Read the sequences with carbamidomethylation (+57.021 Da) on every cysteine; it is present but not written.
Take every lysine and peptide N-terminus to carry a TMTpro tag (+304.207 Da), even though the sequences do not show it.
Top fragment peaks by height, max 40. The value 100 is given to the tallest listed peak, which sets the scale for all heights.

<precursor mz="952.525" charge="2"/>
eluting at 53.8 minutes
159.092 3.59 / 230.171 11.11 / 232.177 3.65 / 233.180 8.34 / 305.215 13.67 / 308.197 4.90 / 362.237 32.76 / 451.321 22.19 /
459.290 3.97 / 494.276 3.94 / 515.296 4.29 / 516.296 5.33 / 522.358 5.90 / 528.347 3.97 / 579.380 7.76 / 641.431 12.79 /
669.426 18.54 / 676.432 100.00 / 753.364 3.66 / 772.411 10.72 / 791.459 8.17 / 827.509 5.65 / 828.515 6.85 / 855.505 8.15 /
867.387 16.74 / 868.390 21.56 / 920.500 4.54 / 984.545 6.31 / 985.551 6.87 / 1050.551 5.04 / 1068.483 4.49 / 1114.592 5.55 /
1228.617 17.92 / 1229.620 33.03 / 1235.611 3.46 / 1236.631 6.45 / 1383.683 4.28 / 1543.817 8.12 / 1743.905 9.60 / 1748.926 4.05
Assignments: {"y4": 676.43, "b1": 362.24, "y1": 451.32, "b4": 669.43, "b8": 1228.62, "cleaved tag": 305.22, "a4": 641.43, "y5": 791.46, "b5": 855.51, "y3": 579.38, "b6 13C": 985.55, "b6": 984.55, "y2": 522.36, "a5": 827.51, "internal-PPL": 308.20, "y6": 920.50, "b2": 459.29, "a3": 528.35, "internal-PPLW": 494.28, "W immonium": 159.09}
Sequences that fit:
* GPPLWEEDPGAK: high, 99%
Molecular formula: C75[13C]14H136N16[15N]4O25
Matched intensity: 62%
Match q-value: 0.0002
Source protein: Protein disulfide-isomerase A5 (PDIA5, Q14554)
Precursor neutral mass: 1903.035 Da
Order not fixed by the main ion series: P3-L4

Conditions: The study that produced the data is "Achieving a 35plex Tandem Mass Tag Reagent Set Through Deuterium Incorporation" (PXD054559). Sample from Homo sapiens. Cell lysis in 8 M urea/EPPS, reduction (TCEP), alkylation (iodoacetamide), chloroform-methanol precipitation, Lys-C/trypsin digestion, TMTpro/TMTproD labelling with bridge channel, pooling, Sep-Pak desalting; Orbitrap Exploris 480 / Eclipse LC-MS/MS. enzyme=trypsin. Fragmentation was done with HCD.